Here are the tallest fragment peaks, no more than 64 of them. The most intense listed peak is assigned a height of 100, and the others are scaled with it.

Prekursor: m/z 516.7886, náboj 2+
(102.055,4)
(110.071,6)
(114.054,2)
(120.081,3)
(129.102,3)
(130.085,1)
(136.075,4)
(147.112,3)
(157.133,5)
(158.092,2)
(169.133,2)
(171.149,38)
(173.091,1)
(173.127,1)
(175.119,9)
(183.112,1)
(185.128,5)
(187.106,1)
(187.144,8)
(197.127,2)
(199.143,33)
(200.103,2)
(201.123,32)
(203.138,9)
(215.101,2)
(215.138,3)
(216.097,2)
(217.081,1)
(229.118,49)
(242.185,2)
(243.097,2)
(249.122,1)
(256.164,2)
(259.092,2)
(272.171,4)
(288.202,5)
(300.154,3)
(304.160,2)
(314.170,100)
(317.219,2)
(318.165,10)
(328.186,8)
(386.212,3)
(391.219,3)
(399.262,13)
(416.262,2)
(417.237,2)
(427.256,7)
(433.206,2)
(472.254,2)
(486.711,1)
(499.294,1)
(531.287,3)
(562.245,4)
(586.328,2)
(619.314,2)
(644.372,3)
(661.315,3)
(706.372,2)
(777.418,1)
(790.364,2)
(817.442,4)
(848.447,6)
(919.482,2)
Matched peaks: y1 +R 175.119 | y6 706.372 | y8 +AA 848.447 | y9 +A 919.482 | b2 +IA 185.128 | b3 +A 256.164 | y1-NH3 158.092 | a2 157.133 | imm. E 102.055
Candidate: IAAATEITSR (0.65); or anything else (0.35)

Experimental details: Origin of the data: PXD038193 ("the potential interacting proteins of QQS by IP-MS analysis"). Biological source: Arabidopsis thaliana. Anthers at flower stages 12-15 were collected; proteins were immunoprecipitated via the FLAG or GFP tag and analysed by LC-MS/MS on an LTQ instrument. The digesting enzyme was trypsin. Note that the data were acquired on LTQ with HCD fragmentation.